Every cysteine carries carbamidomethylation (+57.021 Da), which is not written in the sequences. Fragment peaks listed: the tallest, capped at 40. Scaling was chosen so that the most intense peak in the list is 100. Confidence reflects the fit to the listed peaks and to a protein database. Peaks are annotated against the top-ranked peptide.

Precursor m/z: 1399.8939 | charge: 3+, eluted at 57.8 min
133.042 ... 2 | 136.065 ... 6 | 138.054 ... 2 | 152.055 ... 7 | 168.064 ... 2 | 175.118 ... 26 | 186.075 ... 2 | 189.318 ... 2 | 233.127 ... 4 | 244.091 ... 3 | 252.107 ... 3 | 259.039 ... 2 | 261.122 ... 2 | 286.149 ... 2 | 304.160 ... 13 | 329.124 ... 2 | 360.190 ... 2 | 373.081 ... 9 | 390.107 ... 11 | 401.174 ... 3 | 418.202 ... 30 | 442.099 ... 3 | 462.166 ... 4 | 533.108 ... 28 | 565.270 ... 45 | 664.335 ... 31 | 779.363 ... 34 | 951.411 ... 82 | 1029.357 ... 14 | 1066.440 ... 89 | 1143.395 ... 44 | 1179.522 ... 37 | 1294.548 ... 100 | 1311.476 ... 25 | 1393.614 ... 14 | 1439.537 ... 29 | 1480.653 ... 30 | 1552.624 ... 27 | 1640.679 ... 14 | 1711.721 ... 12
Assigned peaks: 133.04 is a1; 175.12 is y1; 233.13 is internal PY-CO; 244.09 is internal NE; 252.11 is internal HN; 261.12 is internal PY; 286.15 is y2-H2O; 304.16 is y2; 360.19 is internal PYV; 373.08 is b3-NH3; 390.11 is b3; 401.17 is y3-NH3; 418.20 is y3; 462.17 is internal CSVD; 533.11 is b4-NH3; 565.27 is y4; 664.34 is y5; 779.36 is y6; 951.41 is y8; 1029.36 is b8-NH3; 1066.44 is y9; 1143.40 is b9-NH3; 1179.52 is y10; 1294.55 is y11; 1311.48 is b11-NH3; 1393.61 is y12; 1439.54 is b12-NH3; 1480.65 is y13; 1552.62 is b13-NH3; 1640.68 is y14; 1711.72 is y15
Peptide call: CDNCPYVHNPAQIDTDNNGEGDACSVDIDGDDVFNER
Assignment confidence: 90%
Chemical formula: C168H249N51O70S3; Precursor mass error: -1.3 ppm; Intensity explained: 96%; Backbone bonds with an ion: 15 of 36; Measured neutral mass: 4196.660 Da

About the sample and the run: The material is from Mus musculus. Cells lysed in 8 M urea, reduced, alkylated, trypsin-bead digested, C18 desalted; phosphopeptides enriched with TiO2; label-free LC-MS/MS on Q Exactive, Mascot search, Pescal quantification. Proteins were digested with trypsin. Spectrometer: Q Exactive.